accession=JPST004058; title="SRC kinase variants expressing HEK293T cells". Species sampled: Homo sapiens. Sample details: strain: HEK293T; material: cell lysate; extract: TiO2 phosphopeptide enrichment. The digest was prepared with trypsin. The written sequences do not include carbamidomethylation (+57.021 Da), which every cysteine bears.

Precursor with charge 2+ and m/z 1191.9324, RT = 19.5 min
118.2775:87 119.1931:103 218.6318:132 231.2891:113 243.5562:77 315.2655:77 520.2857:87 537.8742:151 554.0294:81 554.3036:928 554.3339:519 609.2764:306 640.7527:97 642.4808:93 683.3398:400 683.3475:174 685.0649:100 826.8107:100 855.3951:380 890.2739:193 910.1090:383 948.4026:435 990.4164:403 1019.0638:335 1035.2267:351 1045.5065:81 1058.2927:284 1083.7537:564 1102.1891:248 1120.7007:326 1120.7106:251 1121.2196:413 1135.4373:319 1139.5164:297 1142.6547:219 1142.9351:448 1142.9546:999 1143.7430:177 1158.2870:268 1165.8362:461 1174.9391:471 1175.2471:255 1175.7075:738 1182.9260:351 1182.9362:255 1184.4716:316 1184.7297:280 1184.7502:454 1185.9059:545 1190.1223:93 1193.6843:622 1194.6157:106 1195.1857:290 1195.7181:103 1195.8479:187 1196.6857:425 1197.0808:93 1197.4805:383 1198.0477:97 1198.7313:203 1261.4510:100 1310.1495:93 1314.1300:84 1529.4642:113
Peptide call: MREDY(ph)DS(ph)VEQDGDEPGPQR, possible
Ions assigned: 554.3036 (y5) | 683.3475 (y6) | 855.3951 (y8) | 890.2739 (b6) | 1142.9351 (parent-H3PO4++) | 1182.9260 (parent-H2O++)